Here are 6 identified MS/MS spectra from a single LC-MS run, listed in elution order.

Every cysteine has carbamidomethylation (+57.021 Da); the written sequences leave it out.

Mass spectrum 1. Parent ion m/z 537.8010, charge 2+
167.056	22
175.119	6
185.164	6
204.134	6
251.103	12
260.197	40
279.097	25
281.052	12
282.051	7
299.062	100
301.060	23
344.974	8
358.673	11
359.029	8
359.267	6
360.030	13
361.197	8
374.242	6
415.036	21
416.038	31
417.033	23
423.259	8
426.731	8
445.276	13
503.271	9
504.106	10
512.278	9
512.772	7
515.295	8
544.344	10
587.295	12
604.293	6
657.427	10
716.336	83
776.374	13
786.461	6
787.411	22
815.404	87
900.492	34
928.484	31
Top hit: RGFPEEVIK
Confidence: almost certain
Other candidates: -
Peak annotations:
260.20: y2
358.67: b6^2+
359.27: y3
361.20: b3
587.30: b5
716.34: b6
787.41: a7
815.40: b7
900.49: y8-18
928.48: b8

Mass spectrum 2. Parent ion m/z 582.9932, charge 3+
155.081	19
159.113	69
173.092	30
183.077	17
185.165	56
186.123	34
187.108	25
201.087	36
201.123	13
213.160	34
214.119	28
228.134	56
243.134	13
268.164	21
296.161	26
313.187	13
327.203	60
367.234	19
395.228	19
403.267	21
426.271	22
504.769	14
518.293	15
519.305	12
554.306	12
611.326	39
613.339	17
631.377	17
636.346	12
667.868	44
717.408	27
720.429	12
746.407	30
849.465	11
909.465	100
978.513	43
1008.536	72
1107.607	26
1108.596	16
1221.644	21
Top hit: EAIVINVVYDIDKQK
Confidence: almost certain
Other candidates: -
Peak annotations:
173.09: a2
183.08: b2-18
185.17: internal-IV-28
186.12: internal-NV-28
201.09: b2
213.16: internal-IV
214.12: internal-NV
228.13: internal-IN
296.16: b3-18
313.19: internal-NVV
327.20: internal-VIN
395.23: b4-18
403.27: y3
426.27: internal-VINV
504.77: y8^2+
518.29: y4
554.31: y9^2+
611.33: y10^2+
631.38: y5
667.87: y11^2+
717.41: y12^2+
746.41: y6
909.47: y7
1008.54: y8
1107.61: y9
1221.64: y10

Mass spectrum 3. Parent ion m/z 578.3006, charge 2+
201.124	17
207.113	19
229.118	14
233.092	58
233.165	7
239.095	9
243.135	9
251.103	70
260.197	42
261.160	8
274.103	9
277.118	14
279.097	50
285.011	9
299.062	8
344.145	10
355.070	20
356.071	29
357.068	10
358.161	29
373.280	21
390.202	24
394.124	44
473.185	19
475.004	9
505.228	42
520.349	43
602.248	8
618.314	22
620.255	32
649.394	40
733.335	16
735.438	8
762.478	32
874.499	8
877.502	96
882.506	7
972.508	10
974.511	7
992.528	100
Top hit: YDDLEFIIK
Confidence: almost certain
Other candidates: -
Peak annotations:
201.12: internal-DL-28
229.12: internal-DL
233.17: internal-FI-28
243.14: internal-LE
251.10: a2
260.20: y2
261.16: internal-FI
277.12: internal-EF
279.10: b2
344.15: internal-DDL
358.16: internal-DLE
373.28: y3
390.20: internal-LEF
394.12: b3
473.19: internal-DDLE
505.23: internal-DLEF
520.35: y4
649.39: y5
762.48: y6
877.50: y7
974.51: y8-18
992.53: y8

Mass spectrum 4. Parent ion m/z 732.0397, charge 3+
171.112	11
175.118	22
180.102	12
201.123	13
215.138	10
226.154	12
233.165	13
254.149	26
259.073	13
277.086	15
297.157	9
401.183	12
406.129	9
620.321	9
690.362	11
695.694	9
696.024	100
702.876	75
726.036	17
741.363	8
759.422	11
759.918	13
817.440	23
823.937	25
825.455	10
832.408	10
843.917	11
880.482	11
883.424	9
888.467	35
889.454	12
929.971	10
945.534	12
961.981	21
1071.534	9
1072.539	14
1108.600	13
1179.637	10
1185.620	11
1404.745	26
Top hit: GTIM[Oxidation]EEIPQAYKDVTEVVR
Confidence: almost certain
Other candidates: -
Peak annotations:
175.12: y1
201.12: internal-VT
215.14: internal-TI
254.15: b3-18
259.07: internal-M[Oxidation]E-18
277.09: internal-M[Oxidation]E
297.16: internal-PQA
401.18: b4-18
406.13: internal-M[Oxidation]EE
702.88: y12^2+
726.04: precursor-18^3+
759.42: y13^2+
759.92: y13^2+ M+1
817.44: y7
823.94: y14^2+
888.47: y15^2+
945.53: y8
961.98: y16^2+
1108.60: y9
1179.64: y10
1404.75: y12

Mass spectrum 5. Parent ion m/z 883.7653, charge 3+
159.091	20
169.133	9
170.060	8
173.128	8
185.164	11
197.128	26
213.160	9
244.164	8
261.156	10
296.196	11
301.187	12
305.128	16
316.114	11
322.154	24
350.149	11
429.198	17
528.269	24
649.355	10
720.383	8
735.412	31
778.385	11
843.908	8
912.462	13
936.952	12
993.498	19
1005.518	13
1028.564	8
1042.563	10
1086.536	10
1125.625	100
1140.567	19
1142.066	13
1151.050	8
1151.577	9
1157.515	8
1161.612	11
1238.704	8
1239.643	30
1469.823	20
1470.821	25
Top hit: WYQSVIWMHEQGVDTFVEIGPK
Confidence: highly likely
Other candidates: -
Peak annotations:
159.09: Imm-W
244.16: y2
301.19: y3
322.15: a2
350.15: b2
778.39: y14^2+
843.91: y15^2+
936.95: y16^2+
993.50: y17^2+
1005.52: y9
1086.54: y19^2+
1142.07: y20-17^2+
1161.61: y11

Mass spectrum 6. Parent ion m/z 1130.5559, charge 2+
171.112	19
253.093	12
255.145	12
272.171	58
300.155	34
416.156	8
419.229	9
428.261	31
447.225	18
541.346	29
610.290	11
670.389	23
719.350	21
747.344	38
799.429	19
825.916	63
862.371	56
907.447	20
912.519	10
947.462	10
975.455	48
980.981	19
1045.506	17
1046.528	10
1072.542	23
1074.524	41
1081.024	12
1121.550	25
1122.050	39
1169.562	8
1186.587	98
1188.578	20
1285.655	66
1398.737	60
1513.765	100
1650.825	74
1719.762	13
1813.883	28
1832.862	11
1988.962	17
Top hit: VAEFYHDLVNCIEELGVPR
Confidence: almost certain
Other candidates: -
Peak annotations:
171.11: b2
253.09: internal-HD
255.15: y2-17
272.17: y2
300.16: b3
416.16: internal-YHD
419.23: a4
428.26: y4
447.23: b4
541.35: y5
610.29: b5
670.39: y6
719.35: a6
747.34: b6
799.43: y7
825.92: y14^2+
862.37: b7
907.45: y15^2+
912.52: y8
947.46: a8
975.46: b8
980.98: y16^2+
1045.51: y17^2+
1046.53: a9
1072.54: y9
1074.52: b9
1081.02: y18^2+
1121.55: precursor-18^2+
1122.05: precursor-17^2+
1169.56: y10-17
1186.59: y10
1285.66: y11
1398.74: y12
1513.77: y13
1650.83: y14
1719.76: b14
1813.88: y15
1832.86: b15

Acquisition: Derived from Aquifex aeolicus. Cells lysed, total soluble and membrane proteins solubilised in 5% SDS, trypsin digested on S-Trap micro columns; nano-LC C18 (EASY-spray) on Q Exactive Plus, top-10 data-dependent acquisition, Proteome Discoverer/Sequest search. Experimental condition: strain: VF5; material: cells; medium: SME mineral medium with H2/CO2 and thiosulfate; time: late exponential phase; extract: soluble fraction. Proteins were proteolysed with trypsin. Fragmentation mode: HCD.